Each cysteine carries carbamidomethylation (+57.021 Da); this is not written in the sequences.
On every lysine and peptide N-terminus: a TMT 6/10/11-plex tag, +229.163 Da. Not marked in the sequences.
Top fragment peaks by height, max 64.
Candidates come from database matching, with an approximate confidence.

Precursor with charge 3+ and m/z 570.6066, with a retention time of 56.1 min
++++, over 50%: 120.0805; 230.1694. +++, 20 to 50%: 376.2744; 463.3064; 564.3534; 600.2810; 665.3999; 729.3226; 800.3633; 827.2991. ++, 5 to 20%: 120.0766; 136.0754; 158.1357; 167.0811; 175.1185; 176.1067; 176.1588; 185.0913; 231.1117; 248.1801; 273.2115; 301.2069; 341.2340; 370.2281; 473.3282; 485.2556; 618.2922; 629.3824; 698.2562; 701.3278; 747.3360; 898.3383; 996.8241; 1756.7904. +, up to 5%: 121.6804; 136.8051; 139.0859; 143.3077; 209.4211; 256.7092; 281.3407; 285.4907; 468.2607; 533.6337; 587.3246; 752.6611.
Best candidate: AS[+79.9663]DDEAFTTSK - almost certain
PTMs: phosphorylation on S2; Formula: C64[13C]8H115N14[15N]2O29P; Theoretical neutral mass: 1708.7963 Da; Precursor error: +1.0 ppm; Explained intensity: 72%; Cleavages seen: 8 of 10; Source protein: Rho GTPase-activating protein 5 (ARHGAP5, Q13017); Position in protein: 1175-1185
Assigned peaks: 120.0805 [immonium F], 230.1694 [whole tag], 273.2115 [a1], 301.2069 [b1], 370.2281 [b2-H3PO4], 376.2744 [y1], 463.3064 [y2], 485.2556 [b3-H3PO4], 564.3534 [y3], 600.2810 [b4-H3PO4], 665.3999 [y4], 698.2562 [b4], 729.3226 [b5-H3PO4], 800.3633 [b6-H3PO4], 827.2991 [b5], 898.3383 [b6]

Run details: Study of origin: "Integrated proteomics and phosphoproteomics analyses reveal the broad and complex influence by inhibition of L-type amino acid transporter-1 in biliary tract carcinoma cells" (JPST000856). The sample analysed here came from Homo sapiens. The sample: strain: KKU-213; material: biliary tract cancer cells; extract: IMAC phosphopeptide enrichment. Peptides were produced with trypsin as the protease. The spectra were recorded on Q Exactive.